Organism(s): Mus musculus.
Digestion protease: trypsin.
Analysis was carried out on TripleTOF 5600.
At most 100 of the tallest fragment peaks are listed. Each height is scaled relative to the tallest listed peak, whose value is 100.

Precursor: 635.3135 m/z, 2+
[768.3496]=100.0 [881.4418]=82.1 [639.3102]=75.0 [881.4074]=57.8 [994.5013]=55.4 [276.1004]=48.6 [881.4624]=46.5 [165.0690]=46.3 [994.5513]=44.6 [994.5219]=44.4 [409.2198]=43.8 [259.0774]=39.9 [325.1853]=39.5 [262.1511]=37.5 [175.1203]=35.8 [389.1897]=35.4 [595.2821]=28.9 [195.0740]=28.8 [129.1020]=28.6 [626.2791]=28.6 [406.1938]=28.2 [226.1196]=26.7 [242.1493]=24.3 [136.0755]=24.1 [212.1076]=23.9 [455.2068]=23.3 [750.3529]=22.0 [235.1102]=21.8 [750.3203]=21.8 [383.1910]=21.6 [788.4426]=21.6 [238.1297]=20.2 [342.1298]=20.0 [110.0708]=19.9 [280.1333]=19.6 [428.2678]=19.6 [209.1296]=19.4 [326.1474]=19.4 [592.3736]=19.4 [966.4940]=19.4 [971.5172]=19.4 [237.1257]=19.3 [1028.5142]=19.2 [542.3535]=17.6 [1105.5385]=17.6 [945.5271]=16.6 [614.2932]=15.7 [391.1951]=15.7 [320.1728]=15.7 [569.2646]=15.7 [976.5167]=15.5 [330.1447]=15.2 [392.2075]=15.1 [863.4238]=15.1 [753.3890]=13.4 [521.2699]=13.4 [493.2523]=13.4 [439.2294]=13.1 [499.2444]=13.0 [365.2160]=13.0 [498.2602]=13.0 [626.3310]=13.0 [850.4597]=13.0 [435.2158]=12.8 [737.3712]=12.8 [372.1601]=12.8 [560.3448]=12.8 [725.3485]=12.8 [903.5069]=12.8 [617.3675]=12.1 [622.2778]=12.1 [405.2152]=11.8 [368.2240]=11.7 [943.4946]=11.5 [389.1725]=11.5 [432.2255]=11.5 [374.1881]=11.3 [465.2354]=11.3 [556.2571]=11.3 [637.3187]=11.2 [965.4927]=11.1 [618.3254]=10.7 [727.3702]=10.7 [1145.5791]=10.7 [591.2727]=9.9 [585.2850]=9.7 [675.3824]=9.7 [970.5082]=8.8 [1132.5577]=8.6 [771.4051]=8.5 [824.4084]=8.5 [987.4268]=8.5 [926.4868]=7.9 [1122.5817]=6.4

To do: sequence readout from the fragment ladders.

With a charge of 2+, the precursor at m/z 635.3135 amounts to 1268.612 Da as a neutral molecule.

Reading the y ions from the C-terminus, with water plus a proton (19.018) as the start:
y1 175.1203: +156.1025 = R
y2 262.1511: +87.0308 = S
y3 409.2198: +147.0687 = F
y5 639.3102: +230.0904 = perhaps E + T, or M + V (order unknown)
y6 768.3496: +129.0394 = E
y7 881.4418: +113.0922 = L/I
y8 994.5219: +113.0801 = L/I
y9 1122.5817: +128.0598 = Q
Between the last y ion and the whole peptide (MH+): 147.04 = M(+15.99)

b-ion ladder, read starting at the N-terminus, from a single proton (1.007):
b2 276.1004: +275.0931 = perhaps M(+15.99) + Q (order unknown)
b3 389.1897: +113.0893 = L/I

These steps get as far as M[+15.9949]QLLE[gap 230.0904]FSR, leaving the gaps open. I and L are not distinguished.

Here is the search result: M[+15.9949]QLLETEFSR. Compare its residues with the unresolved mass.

TE accounts for the 230.0904 gap (calc. 230.090).
Calculated mass 1268.607 Da; observed 1268.612 Da.

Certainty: 0.99
Peak identities:
ion	m/z
y1	175.1203
y2	262.1511
y3	409.2198
y5	639.3102
y6	768.3496
y7	881.4418
y8	994.5219
y9	1122.5817
b2	276.1004
b3	389.1897
y5-NH3	622.2778
y6-H2O	750.3529
y7-H2O	863.4238
y8-H2O	976.5167
y9-NH3	1105.5385
b2-NH3	259.0774
b3-CH4SO	325.1853
b3-NH3	372.1601
b5-NH3	614.2932